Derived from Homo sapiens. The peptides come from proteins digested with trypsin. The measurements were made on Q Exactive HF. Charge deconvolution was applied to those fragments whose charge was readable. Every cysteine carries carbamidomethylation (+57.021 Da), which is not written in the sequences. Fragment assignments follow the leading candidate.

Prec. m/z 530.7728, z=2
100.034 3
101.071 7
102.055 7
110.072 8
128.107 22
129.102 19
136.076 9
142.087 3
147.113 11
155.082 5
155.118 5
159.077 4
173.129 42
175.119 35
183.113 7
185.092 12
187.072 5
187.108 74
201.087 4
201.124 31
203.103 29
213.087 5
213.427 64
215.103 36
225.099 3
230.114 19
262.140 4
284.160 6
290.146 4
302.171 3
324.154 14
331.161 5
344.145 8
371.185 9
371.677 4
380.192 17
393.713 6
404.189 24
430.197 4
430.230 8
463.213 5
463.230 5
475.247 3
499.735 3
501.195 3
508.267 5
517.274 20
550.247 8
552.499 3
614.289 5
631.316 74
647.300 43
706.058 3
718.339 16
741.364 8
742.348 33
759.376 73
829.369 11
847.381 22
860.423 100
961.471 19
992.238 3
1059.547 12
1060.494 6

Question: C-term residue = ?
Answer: R, that is, arginine.

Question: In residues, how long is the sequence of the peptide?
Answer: It contains 10 residues.

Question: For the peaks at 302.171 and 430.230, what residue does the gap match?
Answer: Between the peaks lies a gap of 128.059, matching glutamine (Q), for which the residue mass is 128.059.

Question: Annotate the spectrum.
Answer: y1 at 175.12, y5 at 517.27, y7 at 759.38, y7^2 at 380.19, y8 at 860.42, b2 at 201.12, b3 at 302.17, b4 at 430.23, y7-H2O at 741.36, y7-NH3 at 742.35, y7-H2O^2 at 371.19, y7-NH3^2 at 371.68, b2-H2O at 183.11, b3-H2O at 284.16, a2 at 173.13, SA internal at 159.08, PS internal at 185.09, TQ internal at 230.11, imm(Q) at 101.07

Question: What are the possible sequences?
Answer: {"SLTQNSAPSR": 0.99}

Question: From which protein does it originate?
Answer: Zinc finger protein 26 (ZNF26, P17031), residues 134 to 143.

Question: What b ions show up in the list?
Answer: b2, b3 and b4.